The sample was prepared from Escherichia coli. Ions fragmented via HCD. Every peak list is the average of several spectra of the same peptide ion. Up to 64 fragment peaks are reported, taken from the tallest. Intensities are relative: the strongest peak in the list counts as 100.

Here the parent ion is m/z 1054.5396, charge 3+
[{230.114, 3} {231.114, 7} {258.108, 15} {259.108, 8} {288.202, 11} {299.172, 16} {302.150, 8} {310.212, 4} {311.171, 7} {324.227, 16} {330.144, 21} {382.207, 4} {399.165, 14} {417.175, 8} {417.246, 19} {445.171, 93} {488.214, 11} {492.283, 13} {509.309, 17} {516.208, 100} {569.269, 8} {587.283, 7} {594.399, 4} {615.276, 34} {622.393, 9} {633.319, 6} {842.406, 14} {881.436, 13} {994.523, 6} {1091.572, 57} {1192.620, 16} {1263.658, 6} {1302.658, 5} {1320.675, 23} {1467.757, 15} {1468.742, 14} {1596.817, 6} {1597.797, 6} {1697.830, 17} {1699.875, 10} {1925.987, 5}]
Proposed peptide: Q(pyro)FADAVQVPILAN(deam)ITEFGATPLFTTDELR
Conf.: confident
Formula: C145H221N33O46; Theoretical neutral mass: 3160.5968 Da; Cleavages seen: 17 of 28; From protein: 2-methylisocitrate lyase (prpB, P77541); Protein positions: 198-226; Species: Escherichia coli; Stretches of unproven order: Q1-F2, Q7-V8, P9-I14, T15-E16, F23-T24, T25-D26, L28-R29
Peaks accounted for:
mz,ion
516.208,b5
445.171,b4
1091.572,y9
615.276,b6
1320.675,y12
330.144,b3
417.246,y3
1697.830,y15
324.227,int. PIL
1192.620,y10
299.172,int. AVQ
1467.757,y13
258.108,int. ADA
1468.742,y13 M+1
842.406,b8
881.436,y7
288.202,y2
488.214,a5
259.108,b2
302.150,a3
417.175,a4
231.114,a2
587.283,a6
633.319,y5
1263.658,y11
994.523,y8
1302.658,y12-H2O
310.212,int. VPI
230.114,int. GAT